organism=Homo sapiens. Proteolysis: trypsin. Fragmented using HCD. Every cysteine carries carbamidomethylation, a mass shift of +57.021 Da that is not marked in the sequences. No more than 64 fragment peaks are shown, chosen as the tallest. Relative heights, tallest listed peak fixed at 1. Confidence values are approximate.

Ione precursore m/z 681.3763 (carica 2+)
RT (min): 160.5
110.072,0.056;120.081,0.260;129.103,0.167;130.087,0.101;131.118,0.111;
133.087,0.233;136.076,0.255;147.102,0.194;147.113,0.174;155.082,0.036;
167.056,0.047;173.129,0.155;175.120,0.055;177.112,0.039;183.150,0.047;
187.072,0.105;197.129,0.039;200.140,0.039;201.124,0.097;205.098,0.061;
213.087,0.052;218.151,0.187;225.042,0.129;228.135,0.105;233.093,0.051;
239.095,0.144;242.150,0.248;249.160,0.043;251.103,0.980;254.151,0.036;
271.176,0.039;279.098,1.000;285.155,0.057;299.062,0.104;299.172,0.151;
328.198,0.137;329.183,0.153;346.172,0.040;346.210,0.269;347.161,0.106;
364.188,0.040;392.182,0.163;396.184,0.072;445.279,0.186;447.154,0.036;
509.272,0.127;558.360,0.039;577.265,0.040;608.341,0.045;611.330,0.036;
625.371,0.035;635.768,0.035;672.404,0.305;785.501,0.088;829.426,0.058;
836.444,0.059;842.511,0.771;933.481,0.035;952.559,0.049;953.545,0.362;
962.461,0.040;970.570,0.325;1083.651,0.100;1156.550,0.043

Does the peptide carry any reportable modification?
Yes. The peptide carries the following: deamidation on N1.

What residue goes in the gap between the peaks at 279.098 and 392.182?
The separation is 113.084, consistent with leucine or isoleucine (L/I) at residue mass 113.084.

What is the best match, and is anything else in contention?
N(+0.98)YIQGINLVQAK [0.99]

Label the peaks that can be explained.
y1-H2O	129.103
y1-NH3	130.087
Imm-Y	136.076
y1	147.113
y2-H2O	200.140
y2-NH3	201.124
y2	218.151
int IN	228.135
int IQ	242.150
a2	251.103
b2	279.098
int GIN	285.155
int IQG	299.172
y3-H2O	328.198
y3-NH3	329.183
y3	346.210
a3	364.188
b3	392.182
y4	445.279
y5	558.360
b5	577.265
y6	672.404
y8	842.511
y9-NH3	953.545
y9	970.570
y10	1083.651